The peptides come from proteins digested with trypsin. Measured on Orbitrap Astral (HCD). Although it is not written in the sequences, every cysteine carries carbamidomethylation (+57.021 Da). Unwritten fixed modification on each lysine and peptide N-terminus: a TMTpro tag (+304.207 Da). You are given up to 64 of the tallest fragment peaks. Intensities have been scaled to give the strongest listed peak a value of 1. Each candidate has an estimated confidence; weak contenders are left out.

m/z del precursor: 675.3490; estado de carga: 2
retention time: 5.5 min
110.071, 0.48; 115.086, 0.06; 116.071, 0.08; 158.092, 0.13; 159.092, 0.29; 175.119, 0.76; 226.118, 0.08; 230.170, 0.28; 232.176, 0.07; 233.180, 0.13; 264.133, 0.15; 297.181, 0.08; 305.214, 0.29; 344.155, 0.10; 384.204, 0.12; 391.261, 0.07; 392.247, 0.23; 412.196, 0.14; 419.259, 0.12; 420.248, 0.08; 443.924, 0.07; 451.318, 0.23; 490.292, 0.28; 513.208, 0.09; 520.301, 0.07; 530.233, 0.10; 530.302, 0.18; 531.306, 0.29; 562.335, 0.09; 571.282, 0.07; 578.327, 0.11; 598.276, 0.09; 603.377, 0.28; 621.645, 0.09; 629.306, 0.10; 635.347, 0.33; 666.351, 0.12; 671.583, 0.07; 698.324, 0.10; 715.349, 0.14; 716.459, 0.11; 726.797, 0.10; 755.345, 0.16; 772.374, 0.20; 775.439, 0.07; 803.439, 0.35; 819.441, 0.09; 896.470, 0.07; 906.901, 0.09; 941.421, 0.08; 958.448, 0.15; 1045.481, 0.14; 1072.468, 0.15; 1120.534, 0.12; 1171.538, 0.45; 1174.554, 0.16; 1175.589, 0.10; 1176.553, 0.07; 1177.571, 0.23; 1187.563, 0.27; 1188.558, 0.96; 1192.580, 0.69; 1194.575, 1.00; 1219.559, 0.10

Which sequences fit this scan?
SWGPAWGER (prob. 99%)

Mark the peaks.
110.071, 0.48 unassigned; 115.086, 0.06 unassigned; 116.071, 0.08 unassigned; 158.092, 0.13 y1-NH3; 159.092, 0.29 imm W; 175.119, 0.76 y1; 226.118, 0.08 int. GPA; 230.170, 0.28 unassigned; 232.176, 0.07 unassigned; 233.180, 0.13 unassigned; 264.133, 0.15 unassigned; 297.181, 0.08 unassigned; 305.214, 0.29 tag ion; 344.155, 0.10 y3-NH3; 384.204, 0.12 unassigned; 391.261, 0.07 unassigned; 392.247, 0.23 b1; 412.196, 0.14 int. WGPA; 419.259, 0.12 unassigned; 420.248, 0.08 unassigned; 443.924, 0.07 unassigned; 451.318, 0.23 unassigned; 490.292, 0.28 unassigned; 513.208, 0.09 unassigned; 520.301, 0.07 unassigned; 530.233, 0.10 y4-NH3; 530.302, 0.18 unassigned; 531.306, 0.29 unassigned; 562.335, 0.09 unassigned; 571.282, 0.07 unassigned; 578.327, 0.11 b2; 598.276, 0.09 unassigned; 603.377, 0.28 unassigned; 621.645, 0.09 unassigned; 629.306, 0.10 unassigned; 635.347, 0.33 b3; 666.351, 0.12 p-H2O++; 671.583, 0.07 unassigned; 698.324, 0.10 y6-NH3; 715.349, 0.14 y6; 716.459, 0.11 unassigned; 726.797, 0.10 unassigned; 755.345, 0.16 y7-NH3; 772.374, 0.20 y7; 775.439, 0.07 a5; 803.439, 0.35 b5; 819.441, 0.09 unassigned; 896.470, 0.07 unassigned; 906.901, 0.09 unassigned; 941.421, 0.08 y8-NH3; 958.448, 0.15 y8; 1045.481, 0.14 unassigned; 1072.468, 0.15 unassigned; 1120.534, 0.12 unassigned; 1171.538, 0.45 unassigned; 1174.554, 0.16 unassigned; 1175.589, 0.10 b8; 1176.553, 0.07 unassigned; 1177.571, 0.23 unassigned; 1187.563, 0.27 unassigned; 1188.558, 0.96 unassigned; 1192.580, 0.69 unassigned; 1194.575, 1.00 unassigned; 1219.559, 0.10 unassigned

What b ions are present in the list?
b1, b2, b3, b5 and b8.

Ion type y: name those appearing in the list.
y1, y6, y7 and y8.

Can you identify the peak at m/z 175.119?
Ion y1 is the peak at m/z 175.119: the last residue (R), charge 1+.